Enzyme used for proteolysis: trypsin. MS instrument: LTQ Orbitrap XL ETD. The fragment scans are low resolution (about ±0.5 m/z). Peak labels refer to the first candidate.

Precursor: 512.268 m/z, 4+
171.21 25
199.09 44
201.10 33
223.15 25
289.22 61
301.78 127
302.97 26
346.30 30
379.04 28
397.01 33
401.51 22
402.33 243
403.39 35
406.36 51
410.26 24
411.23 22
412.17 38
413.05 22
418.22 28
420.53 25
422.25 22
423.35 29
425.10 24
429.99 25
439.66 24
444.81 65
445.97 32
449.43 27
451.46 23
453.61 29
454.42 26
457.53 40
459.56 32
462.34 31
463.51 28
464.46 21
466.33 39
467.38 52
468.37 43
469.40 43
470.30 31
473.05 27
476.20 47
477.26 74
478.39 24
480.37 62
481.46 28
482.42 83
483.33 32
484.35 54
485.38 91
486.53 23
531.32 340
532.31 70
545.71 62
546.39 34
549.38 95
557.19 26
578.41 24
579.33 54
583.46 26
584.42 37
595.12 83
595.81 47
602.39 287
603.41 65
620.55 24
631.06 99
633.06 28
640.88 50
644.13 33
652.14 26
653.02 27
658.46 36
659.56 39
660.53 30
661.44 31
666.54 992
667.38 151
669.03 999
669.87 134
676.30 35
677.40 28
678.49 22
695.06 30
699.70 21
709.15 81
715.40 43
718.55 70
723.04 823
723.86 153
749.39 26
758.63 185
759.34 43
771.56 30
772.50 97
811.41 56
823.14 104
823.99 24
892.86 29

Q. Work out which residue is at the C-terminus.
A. Arginine, written R.

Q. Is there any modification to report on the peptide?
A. No modifications to list.

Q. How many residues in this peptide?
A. Residue count: 19.

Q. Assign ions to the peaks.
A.
y2 +NR	289.22
y3 +I	402.33
y4 +E	531.32
y5 +A	602.39
y5(2+)	301.78
y6 +I	715.40
b11(2+)	595.12
b12(2+) +A	631.06
b13(2+) +A	666.54
b14(2+) +I	723.04
b15(2+) +A	758.63
b16(2+) +E	823.14
b16(3+)	549.38
b9(2+) or b14(3+)	482.42
y3 isotope	403.39
y4 isotope	532.31
y5 isotope	603.41

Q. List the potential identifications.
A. AALYVHHGNPEAAIAEINR [high]

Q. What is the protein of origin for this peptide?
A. Succinate dehydrogenase flavoprotein subunit (TCDM_04262, V5BR79), residues 68 to 86.

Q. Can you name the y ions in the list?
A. y2, y3, y4, y5 and y6.

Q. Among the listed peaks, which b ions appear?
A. b11, b12, b13, b14, b15 and b16.